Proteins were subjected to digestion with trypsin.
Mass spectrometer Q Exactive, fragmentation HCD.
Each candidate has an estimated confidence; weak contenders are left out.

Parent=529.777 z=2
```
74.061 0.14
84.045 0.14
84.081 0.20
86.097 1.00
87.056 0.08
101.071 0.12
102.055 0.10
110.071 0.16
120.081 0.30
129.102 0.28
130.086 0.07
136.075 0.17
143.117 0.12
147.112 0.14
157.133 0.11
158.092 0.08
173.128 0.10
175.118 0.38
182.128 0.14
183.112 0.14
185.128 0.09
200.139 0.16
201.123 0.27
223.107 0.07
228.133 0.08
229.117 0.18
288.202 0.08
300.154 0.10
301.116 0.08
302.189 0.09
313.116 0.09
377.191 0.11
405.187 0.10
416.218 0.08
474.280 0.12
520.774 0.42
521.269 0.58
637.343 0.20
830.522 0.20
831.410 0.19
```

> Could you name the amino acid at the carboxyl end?
R, arginine.

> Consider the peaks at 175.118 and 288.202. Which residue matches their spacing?
The gap amounts to 113.084; the matching residue is leucine or isoleucine (L/I) at residue mass 113.084.

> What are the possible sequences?
QVGHYWLR (confident, 98%)

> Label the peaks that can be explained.
84.045 -> Imm-Q-NH3 | 86.097 -> Imm-L/I | 101.071 -> a1 | 110.071 -> Imm-H | 136.075 -> Imm-Y | 158.092 -> y1-NH3 | 175.118 -> y1 | 200.139 -> a2 | 228.133 -> b2 | 288.202 -> y2 | 405.187 -> b4-NH3 | 416.218 -> y6++ | 474.280 -> y3 | 520.774 -> precursor-H2O++ | 521.269 -> precursor-NH3++ | 637.343 -> y4

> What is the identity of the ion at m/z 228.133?
The signal at m/z 228.133 corresponds to b2, namely the first 2 residues (QV), charge 1+.

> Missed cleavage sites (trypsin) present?
None present.